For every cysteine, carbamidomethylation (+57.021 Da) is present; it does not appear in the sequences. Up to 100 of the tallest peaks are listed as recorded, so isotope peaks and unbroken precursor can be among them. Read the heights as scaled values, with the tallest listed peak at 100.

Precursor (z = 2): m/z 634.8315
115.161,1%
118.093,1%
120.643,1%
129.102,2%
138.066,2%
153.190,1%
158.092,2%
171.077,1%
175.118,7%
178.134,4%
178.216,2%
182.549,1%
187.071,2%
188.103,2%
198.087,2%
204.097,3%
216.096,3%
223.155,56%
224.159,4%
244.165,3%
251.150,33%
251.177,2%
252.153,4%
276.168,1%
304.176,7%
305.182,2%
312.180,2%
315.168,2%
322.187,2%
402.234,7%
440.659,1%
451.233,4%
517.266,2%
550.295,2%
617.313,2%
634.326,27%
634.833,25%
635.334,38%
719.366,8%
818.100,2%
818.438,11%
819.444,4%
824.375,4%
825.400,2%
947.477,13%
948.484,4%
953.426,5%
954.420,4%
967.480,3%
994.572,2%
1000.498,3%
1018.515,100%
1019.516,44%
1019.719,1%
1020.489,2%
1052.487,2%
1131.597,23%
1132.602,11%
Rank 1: HIAEVSQEVTR, firm, 99%
Mods: none
Formula: C53H89N17O19
Intensity explained: 79%
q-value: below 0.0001
Measured neutral mass: 1267.648 Da
Fragment assignments: y1-NH3 at 158.092, y1 at 175.118, a2 at 223.155, a2 iso1 at 224.159, b2 at 251.150, b2 iso1 at 252.153, y2 at 276.168, b3-H2O at 304.176, b3 at 322.187, b4 at 451.233, b5 at 550.295, precursor++ at 634.833, precursor++ iso1 at 635.334, y6 at 719.366, y7 at 818.438, y7 iso1 at 819.444, y8 at 947.477, y8 iso1 at 948.484, y9-H2O at 1000.498, y9 at 1018.515, y9 iso1 at 1019.516, y10 at 1131.597, y10 iso1 at 1132.602
Probable co-eluting peptide: NTVEGYSDPTGK (2+), giving b2 at 216.096, y3 at 305.182, b3 at 315.168, y4 at 402.234, y8 at 824.375, y9 at 953.426, y10 at 1052.487

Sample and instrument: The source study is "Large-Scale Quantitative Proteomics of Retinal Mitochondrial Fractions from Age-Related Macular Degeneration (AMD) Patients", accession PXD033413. The specimen is from Homo sapiens. Proteolytic enzyme: trypsin. Run on Orbitrap Fusion Lumos.